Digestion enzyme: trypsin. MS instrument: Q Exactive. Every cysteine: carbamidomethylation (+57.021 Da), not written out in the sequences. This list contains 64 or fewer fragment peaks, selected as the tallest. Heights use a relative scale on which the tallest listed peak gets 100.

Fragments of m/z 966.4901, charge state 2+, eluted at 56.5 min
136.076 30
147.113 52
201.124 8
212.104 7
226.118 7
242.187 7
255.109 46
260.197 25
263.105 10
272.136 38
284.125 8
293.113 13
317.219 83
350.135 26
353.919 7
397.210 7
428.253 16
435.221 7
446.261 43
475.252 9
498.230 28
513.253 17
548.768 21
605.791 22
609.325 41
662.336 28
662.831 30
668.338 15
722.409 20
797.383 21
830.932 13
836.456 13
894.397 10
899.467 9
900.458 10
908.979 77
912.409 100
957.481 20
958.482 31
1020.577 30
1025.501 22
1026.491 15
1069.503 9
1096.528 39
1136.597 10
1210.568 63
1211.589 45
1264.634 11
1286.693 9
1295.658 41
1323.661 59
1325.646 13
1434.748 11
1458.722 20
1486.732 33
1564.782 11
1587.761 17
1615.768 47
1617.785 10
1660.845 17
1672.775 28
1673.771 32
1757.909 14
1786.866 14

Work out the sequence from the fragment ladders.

The precursor sits at m/z 966.4901 with charge 2+, so the neutral mass is 1930.966 Da.

In the y series, reading runs from the C-terminus and begins at water plus a proton (19.018):
y1 147.113: +128.095 = K
y2 260.197: +113.084 = L/I
y3 317.219: +57.022 = G
y4 446.261: +129.042 = E
y5 609.325: +163.064 = Y
y6 722.409: +113.084 = L/I
y7 836.456: +114.047 = N
y9 1020.577: +184.121 = perhaps A + L/I (order unknown)
y11 1264.634: +244.057 = perhaps D + E (order unknown)
y13 1434.748: +170.114 = perhaps A + V, or G + L/I (order unknown)
y15 1660.845: +226.097 = perhaps E + P (order unknown)
From the last y ion to the intact peptide (MH+): 271.13 = perhaps D + R (order unknown)

In the b series, reading runs from the N-terminus and begins at a proton (1.007):
b2 272.136: +271.129 = perhaps D + R (order unknown)
b4 498.230: +226.094 = perhaps E + P (order unknown)
b6 668.338: +170.108 = perhaps A + V, or G + L/I (order unknown)
b7 797.383: +129.045 = E
b8 912.409: +115.026 = D
b9 1025.501: +113.092 = L/I
b10 1096.528: +71.027 = A
b11 1210.568: +114.040 = N
b12 1323.661: +113.093 = L/I
b13 1486.732: +163.071 = Y
b14 1615.768: +129.036 = E
b15 1672.775: +57.007 = G
The last b ion falls 241.19 short of MH+ minus water, which corresponds to perhaps K + L/I (order unknown)

What the steps support is (271.129 Da)(226.094 Da)(170.108 Da)EDLANLYEGLK; they leave the rest open. Read L as L or I.

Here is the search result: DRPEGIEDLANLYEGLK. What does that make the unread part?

DR accounts for the 271.129 gap (calc. 271.128).
PE accounts for the 226.094 gap (calc. 226.095).
GI accounts for the 170.108 gap (calc. 170.106).
The peptide's calculated mass is 1930.964 Da.

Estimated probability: 0.99
Assignments:
136.076: imm Y
147.113: y1
242.187: y2-H2O
255.109: b2-NH3
260.197: y2
272.136: b2
284.125: int. PEG
293.113: int. YE
317.219: y3
350.135: int. YEG
397.210: int. PEGI
428.253: y4-H2O
446.261: y4
498.230: b4
513.253: b9²⁺
548.768: b10²⁺
605.791: b11²⁺
609.325: y5
662.336: b12²⁺
668.338: b6
722.409: y6
797.383: b7
830.932: y15²⁺
836.456: y7
894.397: b8-H2O
900.458: y16-NH3²⁺
908.979: y16²⁺
912.409: b8
957.481: precursor-H2O²⁺
1020.577: y9
1025.501: b9
1096.528: b10
1210.568: b11
1264.634: y11
1295.658: a12
1323.661: b12
1434.748: y13
1458.722: a13
1486.732: b13
1587.761: a14
1615.768: b14
1660.845: y15
1672.775: b15
1673.771: b15 iso1